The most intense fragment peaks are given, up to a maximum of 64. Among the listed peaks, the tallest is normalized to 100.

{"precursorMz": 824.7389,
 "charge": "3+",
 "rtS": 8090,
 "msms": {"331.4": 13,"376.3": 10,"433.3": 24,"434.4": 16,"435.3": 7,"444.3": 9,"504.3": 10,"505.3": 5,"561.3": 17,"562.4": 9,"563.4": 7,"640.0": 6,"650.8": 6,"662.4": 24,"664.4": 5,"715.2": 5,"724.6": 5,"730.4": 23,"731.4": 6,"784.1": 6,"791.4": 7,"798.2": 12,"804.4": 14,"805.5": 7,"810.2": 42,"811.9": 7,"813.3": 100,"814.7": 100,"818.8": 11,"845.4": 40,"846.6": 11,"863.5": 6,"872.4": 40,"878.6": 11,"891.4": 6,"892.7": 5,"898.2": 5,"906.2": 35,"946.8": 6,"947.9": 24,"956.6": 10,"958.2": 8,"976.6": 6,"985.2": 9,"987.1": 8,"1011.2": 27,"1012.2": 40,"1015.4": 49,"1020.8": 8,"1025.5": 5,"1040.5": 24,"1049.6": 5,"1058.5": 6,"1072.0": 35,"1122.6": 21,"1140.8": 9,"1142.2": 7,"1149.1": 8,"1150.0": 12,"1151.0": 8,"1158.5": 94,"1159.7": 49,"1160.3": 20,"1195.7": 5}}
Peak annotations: none made
Best match: no confident match

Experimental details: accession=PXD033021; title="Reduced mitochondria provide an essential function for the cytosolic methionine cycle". Sample origin: Paratrimastix pyriformis. Experimental condition: material: cells; tmt channels: differential centrifugation subcellular fractions (LOPIT). The proteins were cleaved with trypsin. Spectra were recorded on Orbitrap Fusion using CID fragmentation. Fragment m/z values are accurate only to about 0.5.